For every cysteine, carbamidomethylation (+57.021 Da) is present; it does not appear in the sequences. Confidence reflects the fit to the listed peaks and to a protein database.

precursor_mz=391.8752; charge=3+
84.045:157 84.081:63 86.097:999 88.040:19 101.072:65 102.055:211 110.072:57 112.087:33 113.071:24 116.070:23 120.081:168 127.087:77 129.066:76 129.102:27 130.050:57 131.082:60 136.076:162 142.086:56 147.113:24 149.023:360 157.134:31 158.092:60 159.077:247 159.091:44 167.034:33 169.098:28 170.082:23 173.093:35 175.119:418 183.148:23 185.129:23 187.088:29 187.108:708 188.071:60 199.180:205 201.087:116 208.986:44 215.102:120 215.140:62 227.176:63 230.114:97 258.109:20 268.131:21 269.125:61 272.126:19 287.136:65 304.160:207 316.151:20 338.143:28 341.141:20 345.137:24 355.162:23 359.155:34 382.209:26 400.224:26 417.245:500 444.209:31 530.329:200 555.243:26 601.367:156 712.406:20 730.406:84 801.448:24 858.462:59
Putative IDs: {"DVTGAEALLER": "99%"}
Molecular formula: C49H84N14O19
Monoisotopic mass: 1172.6037 Da
Error: +0.0 ppm
Backbone bonds with an ion: 9 of 10
Observed mass: 1172.604 Da
Order taken from the database: D1-V2
Matched peaks: 84.045 is imm(E-H2O), 86.097 is imm(L/I), 88.040 is a1, 101.072 is internal GA-CO, 102.055 is imm(E), 112.087 is imm(R-NH3), 129.066 is internal GA, 131.082 is internal TG-CO, 157.134 is internal AL-CO, 158.092 is y1-NH3, 159.077 is internal TG, 173.093 is internal AE-CO, 175.119 is y1, 185.129 is internal AL, 187.108 is a2, 199.180 is internal LL-CO, 201.087 is internal AE, 215.102 is b2, 227.176 is internal LL, 230.114 is internal TGA, 258.109 is internal GAE, 272.126 is internal AEA, 287.136 is y2-NH3, 304.160 is y2, 316.151 is b3, 355.162 is b4-H2O, 359.155 is internal TGAE, 417.245 is y3, 444.209 is b5, 530.329 is y4, 555.243 is b6-H2O, 601.367 is y5, 712.406 is y6-H2O, 730.406 is y6, 801.448 is y7, 858.462 is y8

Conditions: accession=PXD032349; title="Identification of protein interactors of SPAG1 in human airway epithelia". Species of origin: Homo sapiens. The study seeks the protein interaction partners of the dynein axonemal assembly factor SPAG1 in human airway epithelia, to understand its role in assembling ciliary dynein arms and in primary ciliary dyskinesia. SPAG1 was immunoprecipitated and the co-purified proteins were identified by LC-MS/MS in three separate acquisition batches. The protease used was trypsin. Measured on Q Exactive HF (HCD).